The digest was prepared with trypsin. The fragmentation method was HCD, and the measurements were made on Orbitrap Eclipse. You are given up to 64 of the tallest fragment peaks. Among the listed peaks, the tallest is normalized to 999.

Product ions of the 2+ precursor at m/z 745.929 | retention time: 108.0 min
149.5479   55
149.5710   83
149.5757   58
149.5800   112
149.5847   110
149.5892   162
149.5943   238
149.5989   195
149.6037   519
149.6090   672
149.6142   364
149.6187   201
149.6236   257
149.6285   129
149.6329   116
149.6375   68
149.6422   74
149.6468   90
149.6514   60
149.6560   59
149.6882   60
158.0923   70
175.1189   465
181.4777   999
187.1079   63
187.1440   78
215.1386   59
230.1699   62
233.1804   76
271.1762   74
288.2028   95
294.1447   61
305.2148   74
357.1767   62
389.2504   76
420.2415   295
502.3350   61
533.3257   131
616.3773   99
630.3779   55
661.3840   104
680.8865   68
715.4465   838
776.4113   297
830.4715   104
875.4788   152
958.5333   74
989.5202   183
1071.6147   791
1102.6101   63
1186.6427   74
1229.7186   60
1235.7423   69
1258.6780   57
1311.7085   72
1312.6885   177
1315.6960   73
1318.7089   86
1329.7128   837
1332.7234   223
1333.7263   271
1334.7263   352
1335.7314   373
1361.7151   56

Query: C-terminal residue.
R = arginine.

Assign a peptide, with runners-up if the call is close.
(+304.21)-DLQN(+0.98)VNITLR [99%]

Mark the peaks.
mz,ion
158.0923,y1-NH3
175.1189,y1
271.1762,y2-NH3
288.2028,y2
305.2148,tag ion
357.1767,int LQN(+0.98)
389.2504,y3
420.2415,b1
502.3350,y4
533.3257,b2
616.3773,y5
661.3840,b3
715.4465,y6
776.4113,b4
830.4715,y7
875.4788,b5
958.5333,y8
989.5202,b6
1071.6147,y9
1102.6101,b7

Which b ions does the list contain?
b1, b2, b3, b4, b5, b6 and b7.